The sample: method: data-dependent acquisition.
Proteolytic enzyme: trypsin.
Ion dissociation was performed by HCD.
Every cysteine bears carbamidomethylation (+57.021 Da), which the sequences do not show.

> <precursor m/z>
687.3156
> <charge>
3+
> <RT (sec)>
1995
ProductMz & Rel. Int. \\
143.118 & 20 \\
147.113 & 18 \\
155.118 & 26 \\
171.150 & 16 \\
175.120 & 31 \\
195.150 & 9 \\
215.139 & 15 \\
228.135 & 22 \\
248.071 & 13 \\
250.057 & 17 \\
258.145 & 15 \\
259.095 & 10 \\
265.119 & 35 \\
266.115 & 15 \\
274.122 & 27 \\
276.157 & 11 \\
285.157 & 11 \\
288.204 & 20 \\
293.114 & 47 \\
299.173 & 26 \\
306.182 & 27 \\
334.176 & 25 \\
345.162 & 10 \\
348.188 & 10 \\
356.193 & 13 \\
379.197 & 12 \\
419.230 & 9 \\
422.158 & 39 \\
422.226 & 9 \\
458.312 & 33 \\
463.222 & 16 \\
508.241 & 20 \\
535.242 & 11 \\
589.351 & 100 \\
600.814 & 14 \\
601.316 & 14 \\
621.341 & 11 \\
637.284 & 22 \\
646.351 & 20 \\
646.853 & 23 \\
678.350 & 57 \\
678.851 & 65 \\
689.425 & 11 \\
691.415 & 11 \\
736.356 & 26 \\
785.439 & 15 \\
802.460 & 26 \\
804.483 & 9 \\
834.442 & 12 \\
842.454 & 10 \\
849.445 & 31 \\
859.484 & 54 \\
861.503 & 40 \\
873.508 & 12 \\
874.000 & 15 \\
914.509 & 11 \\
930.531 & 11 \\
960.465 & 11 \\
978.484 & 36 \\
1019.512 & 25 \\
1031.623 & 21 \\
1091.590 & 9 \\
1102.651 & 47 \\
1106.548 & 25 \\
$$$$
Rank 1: YEEITASCSCGNVMK(+42.01)IR
Assignment confidence: 90%
Modified residues: acetylation on K15; Chemical formula: C84H138N24O30S3; Bonds covered: 11 of 16; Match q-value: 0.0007; Precursor neutral mass: 2058.925 Da; Order taken from the database: Y1-E2, T5-C8, N12-V13
Assignments: 175.120: y1, 288.204: y2, 458.312: y3, 589.351: y4, 802.460: y6, 859.484: y7, 1019.512: y8, 1106.548: y9, 293.114: b2, 422.158: b3, 535.242: b4, 785.439: y6-NH3, 842.454: y7-NH3, 265.119: a2, 345.162: internal NVM, 143.118: K(ac) immonium